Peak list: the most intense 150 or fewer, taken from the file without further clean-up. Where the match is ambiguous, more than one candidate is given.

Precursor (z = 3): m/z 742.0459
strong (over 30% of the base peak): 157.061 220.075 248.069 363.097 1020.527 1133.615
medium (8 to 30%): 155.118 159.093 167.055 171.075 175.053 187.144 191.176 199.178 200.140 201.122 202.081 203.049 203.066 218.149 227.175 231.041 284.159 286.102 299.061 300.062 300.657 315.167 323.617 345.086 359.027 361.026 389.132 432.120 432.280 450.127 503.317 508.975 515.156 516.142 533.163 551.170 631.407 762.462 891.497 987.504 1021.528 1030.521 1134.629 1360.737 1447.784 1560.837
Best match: C[+57.0215]SDSTLLSNLLEEMKATLAK
Reliability: 0.99
Elemental formula: C93H162N24O34S2
Backbone bonds with an ion: 15 of 19
Protein: AP-3 complex subunit delta-1 (AP3D1, O14617)
Residues: 1133-1152
Protein's organism: Homo sapiens
Observed mass: 2223.116 Da
Stretches of unproven order: C1-S2, N9-L10, T17-L18, A19-K20
Peaks accounted for: 199.178 internal LL-CO, 200.140 y2-H2O, 201.122 y2-NH3, 202.081 internal SN, 203.066 internal SD, 218.149 y2, 220.075 a2, 227.175 internal LL, 248.069 b2, 315.167 internal LSN, 345.086 b3-H2O, 363.097 b3, 432.120 b4-H2O, 432.280 y4, 450.127 b4, 503.317 y5, 533.163 b5-H2O, 551.170 b5, 631.407 y6, 762.462 y7, 891.497 y8, 1020.527 y9, 1021.528 y9 iso1, 1030.521 b19-H2O 2+, 1133.615 y10, 1360.737 y12, 1447.784 y13, 1560.837 y14

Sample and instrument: Derived from Homo sapiens. Sample conditions: material: cultured cells; fraction: HILIC fraction 13. Proteolysis was carried out with trypsin. Which fragmentation method? HCD.